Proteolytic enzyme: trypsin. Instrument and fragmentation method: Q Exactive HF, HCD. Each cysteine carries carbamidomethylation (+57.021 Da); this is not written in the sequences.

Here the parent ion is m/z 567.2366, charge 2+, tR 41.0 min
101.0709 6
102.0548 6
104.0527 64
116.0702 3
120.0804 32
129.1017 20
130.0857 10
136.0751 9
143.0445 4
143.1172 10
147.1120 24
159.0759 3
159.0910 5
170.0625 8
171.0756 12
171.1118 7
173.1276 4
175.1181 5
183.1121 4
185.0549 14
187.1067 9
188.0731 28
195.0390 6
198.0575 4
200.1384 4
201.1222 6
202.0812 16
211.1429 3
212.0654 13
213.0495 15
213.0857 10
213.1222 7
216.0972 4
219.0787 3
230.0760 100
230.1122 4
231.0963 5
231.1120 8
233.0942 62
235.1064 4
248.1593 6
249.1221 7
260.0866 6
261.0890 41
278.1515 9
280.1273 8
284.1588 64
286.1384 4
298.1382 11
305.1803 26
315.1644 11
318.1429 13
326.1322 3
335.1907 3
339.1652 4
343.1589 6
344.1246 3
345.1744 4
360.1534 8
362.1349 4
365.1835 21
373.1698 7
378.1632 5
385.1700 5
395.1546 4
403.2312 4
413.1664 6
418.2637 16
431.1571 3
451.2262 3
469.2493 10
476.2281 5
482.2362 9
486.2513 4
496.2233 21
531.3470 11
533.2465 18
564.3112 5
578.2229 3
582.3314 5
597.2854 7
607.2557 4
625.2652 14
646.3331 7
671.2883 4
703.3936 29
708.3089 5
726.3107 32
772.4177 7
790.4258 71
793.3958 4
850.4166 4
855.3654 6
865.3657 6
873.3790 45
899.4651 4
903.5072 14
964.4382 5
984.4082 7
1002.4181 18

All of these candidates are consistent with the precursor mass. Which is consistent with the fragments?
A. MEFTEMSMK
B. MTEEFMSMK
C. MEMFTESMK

The answer is A, MEFTEMSMK.

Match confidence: confident, 99%
Explained peaks:
m/z 104.0527: imm(M)
m/z 233.0942: a2
m/z 873.3790: y7
m/z 261.0890: b2
m/z 726.3107: y6
m/z 120.0804: imm(F)
m/z 147.1120: y1
m/z 365.1835: y3
m/z 496.2233: y4
m/z 129.1017: y1-H2O
m/z 1002.4181: y8
m/z 625.2652: y5
m/z 130.0857: y1-NH3
m/z 278.1515: y2
m/z 360.1534: int. EFT-H2O
m/z 984.4082: y8-H2O
m/z 102.0548: imm(E)
m/z 855.3654: y7-H2O
m/z 378.1632: int. EFT
m/z 607.2557: y5-H2O
m/z 362.1349: int. TEM
m/z 344.1246: int. TEM-H2O